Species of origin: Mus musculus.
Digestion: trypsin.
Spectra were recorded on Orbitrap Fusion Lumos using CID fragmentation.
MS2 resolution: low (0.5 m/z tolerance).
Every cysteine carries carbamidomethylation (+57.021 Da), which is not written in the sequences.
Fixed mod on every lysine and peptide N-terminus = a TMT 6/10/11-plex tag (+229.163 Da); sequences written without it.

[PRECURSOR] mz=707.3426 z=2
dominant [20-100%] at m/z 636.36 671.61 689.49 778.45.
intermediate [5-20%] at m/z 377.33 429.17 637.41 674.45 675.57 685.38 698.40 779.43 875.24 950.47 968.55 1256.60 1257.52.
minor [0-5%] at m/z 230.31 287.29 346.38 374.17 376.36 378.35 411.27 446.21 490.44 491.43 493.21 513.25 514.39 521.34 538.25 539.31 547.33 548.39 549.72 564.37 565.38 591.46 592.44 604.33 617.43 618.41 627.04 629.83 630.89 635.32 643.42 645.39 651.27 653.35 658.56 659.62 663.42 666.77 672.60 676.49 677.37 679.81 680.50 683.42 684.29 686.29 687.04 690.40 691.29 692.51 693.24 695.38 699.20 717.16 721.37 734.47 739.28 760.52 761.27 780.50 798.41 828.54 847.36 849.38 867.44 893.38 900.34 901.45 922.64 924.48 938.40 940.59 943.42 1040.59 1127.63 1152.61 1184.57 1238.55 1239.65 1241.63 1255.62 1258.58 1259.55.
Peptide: GSFDGSSTPSSR
Estimated probability: 0.99
Also possible: none close
Monoisotopic mass: 1412.6735 Da | Error: -2.0 ppm | Intensity explained: 39% | Protein match: Rhodopsin kinase GRK1 (Grk1, Q9WVL4) | Residues: 20-31 | Protein's organism: Mus musculus | Precursor neutral mass: 1412.671 Da | Residues the ladder does not order: S6-T8, P9-S10
Fragment matches: 287.29 = b1+ | 374.17 = b2+ | 429.17 = y4-NH3+ | 446.21 = y4+ | 493.21 = a3+ | 521.34 = b3+ | 618.41 = b4-H2O+ | 636.36 = b4+ | 637.41 = b4+ iso1 | 693.24 = b5+ | 698.40 = p-H2O++ | 760.52 = y8-H2O+ | 778.45 = y8+ | 779.43 = y8+ iso1 | 849.38 = b7-H2O+ | 893.38 = y9+ | 950.47 = b8-H2O+ | 968.55 = b8+ | 1040.59 = y10+ | 1152.61 = b10+ | 1239.65 = b11+